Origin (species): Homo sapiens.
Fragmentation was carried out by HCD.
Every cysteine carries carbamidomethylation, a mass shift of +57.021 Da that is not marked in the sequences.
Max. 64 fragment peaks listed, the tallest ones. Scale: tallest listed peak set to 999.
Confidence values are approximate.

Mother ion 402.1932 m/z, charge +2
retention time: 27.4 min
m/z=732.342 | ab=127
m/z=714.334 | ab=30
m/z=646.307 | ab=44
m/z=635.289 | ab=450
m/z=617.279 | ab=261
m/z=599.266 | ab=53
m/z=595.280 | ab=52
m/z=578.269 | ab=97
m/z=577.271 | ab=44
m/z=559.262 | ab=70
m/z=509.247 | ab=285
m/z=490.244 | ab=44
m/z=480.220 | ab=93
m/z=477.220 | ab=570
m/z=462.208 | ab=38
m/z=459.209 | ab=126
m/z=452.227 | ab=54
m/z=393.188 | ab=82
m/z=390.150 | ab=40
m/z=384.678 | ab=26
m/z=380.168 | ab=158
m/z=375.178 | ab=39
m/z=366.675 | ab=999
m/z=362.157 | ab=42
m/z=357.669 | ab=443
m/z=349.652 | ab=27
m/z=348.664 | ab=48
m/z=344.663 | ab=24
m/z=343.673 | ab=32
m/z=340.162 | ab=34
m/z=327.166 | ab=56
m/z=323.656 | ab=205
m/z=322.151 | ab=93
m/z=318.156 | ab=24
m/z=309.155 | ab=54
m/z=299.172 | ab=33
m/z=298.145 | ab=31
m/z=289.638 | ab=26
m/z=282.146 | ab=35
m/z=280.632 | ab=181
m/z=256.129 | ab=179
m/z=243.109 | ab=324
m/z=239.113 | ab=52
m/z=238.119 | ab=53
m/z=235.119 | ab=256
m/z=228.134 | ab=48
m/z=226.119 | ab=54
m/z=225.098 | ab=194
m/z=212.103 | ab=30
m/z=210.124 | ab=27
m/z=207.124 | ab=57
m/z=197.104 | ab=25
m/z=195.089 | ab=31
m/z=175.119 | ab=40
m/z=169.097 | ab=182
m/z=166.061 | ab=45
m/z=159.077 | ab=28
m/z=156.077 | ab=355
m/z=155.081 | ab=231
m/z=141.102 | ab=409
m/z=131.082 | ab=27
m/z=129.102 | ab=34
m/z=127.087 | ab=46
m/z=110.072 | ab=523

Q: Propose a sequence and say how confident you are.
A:
  APGTPHSH (0.99)

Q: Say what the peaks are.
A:
110.072  imm(H)
127.087  int PG-CO
131.082  int GT-CO
141.102  a2
155.081  int PG
156.077  y1
159.077  int GT
169.097  b2
207.124  int PH-CO
225.098  y2-H2O
226.119  b3
235.119  int PH
238.119  int PGT-H2O
239.113  y4^2
243.109  y2
256.129  int PGT
280.632  y5-H2O^2
289.638  y5^2
299.172  a4
309.155  b4-H2O
322.151  int PHS
327.166  b4
357.669  y7-H2O^2
362.157  y3-H2O
366.675  y7^2
380.168  y3
393.188  prec-H2O^2
459.209  y4-H2O
477.220  y4
490.244  int PGTPH
577.271  int PGTPHS
578.269  y5
617.279  y6-H2O
635.289  y6
714.334  y7-H2O
732.342  y7

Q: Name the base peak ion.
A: It is y7^2 at m/z 366.675: the last 7 residues (PGTPHSH), charge 2+.

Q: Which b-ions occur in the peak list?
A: b2, b3 and b4.

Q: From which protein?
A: Large ribosomal subunit protein eL18 (RPL18, Q07020), residues 155 to 162.

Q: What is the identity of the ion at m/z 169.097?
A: The peak at m/z 169.097 is b2: the first 2 residues (AP), charge 1+.